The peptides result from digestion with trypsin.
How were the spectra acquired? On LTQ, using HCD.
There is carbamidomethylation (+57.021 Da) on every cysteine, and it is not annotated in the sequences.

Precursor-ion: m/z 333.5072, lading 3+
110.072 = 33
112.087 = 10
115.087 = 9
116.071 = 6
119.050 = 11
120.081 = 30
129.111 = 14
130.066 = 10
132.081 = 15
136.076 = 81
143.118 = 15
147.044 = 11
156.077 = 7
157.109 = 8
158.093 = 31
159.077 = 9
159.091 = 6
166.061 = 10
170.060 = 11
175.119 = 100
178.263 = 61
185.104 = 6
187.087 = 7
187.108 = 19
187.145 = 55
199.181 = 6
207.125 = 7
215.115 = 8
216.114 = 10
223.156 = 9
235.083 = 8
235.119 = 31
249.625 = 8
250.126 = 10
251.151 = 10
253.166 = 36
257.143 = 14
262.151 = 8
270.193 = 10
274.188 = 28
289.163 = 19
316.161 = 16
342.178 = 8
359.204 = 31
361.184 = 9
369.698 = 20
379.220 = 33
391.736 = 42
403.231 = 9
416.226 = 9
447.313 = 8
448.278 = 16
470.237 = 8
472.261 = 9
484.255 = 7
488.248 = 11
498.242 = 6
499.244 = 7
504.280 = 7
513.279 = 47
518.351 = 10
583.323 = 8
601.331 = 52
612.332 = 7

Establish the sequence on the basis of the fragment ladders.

Given a precursor m/z of 333.5072 and a charge of 3+, the neutral mass equals 997.500 Da.

y ladder from the C-terminus, baseline water + proton = 19.018:
y1 175.119: +156.101 = R
y2 262.151: +87.032 = S
y3 359.204: +97.053 = P
y4 488.248: +129.044 = E
y5 601.331: +113.083 = L/I
The whole peptide (MH+) lies 397.18 above the last y ion, matching a gap of unknown composition

That gives {397.18}LEPSR; these steps do not settle the rest. L is written for L/I.

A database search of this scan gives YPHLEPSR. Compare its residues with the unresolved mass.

397.18 Da is YPH, whose residues add up to 397.175.
The peptide's calculated mass is 997.498 Da.

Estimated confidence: 0.99
Fragment ions: 175.119 -> y(1), 262.151 -> y(2), 359.204 -> y(3), 488.248 -> y(4), 601.331 -> y(5), 369.698 -> y(6)^2, 157.109 -> y(1)-H2O, 158.093 -> y(1)-NH3, 342.178 -> y(3)-NH3, 470.237 -> y(4)-H2O, 583.323 -> y(5)-H2O, 361.184 -> y(6)-NH3^2, 110.072 -> immonium H, 112.087 -> immonium R-NH3, 136.076 -> immonium Y